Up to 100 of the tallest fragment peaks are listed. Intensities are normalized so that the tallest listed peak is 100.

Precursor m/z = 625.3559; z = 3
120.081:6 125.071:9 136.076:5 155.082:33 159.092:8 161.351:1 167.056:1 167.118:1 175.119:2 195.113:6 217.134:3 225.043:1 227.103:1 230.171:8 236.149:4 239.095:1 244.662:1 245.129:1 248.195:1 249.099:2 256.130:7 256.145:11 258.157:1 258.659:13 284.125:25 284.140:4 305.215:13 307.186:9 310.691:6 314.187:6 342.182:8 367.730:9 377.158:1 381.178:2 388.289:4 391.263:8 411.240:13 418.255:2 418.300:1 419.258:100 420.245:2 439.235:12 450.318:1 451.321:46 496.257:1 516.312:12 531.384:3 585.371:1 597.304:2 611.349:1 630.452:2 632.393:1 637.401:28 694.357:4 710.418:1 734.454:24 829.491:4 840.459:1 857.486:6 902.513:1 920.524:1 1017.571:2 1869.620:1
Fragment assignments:
m/z 120.081: imm(F)
m/z 155.082: int PG
m/z 159.092: imm(W)
m/z 167.118: int PP-CO
m/z 195.113: int PP
m/z 217.134: int PF-CO
m/z 227.103: int EP
m/z 245.129: int PF
m/z 256.145: int PW-CO
m/z 284.125: int PGE
m/z 284.140: int PW
m/z 305.215: tag ion
m/z 310.691: y2-NH3++
m/z 342.182: int PPF
m/z 367.730: y3++
m/z 381.178: int PGEP
m/z 391.263: a1
m/z 419.258: b1
m/z 439.235: int PPPF
m/z 451.321: y1
m/z 496.257: int PPFPG
m/z 516.312: b2
m/z 585.371: a3
m/z 637.401: y2
m/z 710.418: b4
m/z 734.454: y3
m/z 829.491: a5
m/z 840.459: b5-NH3
m/z 857.486: b5
m/z 902.513: y5-H2O
m/z 920.524: y5
m/z 1017.571: y6
Candidates, best first:
* [+304.2071]-NPPPFPGEPWK[+304.2071], probability 0.99
Mods: a TMTpro tag on the N-terminus and a TMTpro tag on K11; Elemental formula: C78[13C]14H134N16[15N]4O21; Bond coverage: 8 of 10; Observed mass: 1873.046 Da

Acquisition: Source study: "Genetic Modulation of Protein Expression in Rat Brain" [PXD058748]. organism=Rattus norvegicus. Experimental condition: material: whole brain. For digestion, trypsin was used. Instrument: Orbitrap Fusion (fragmentation by HCD).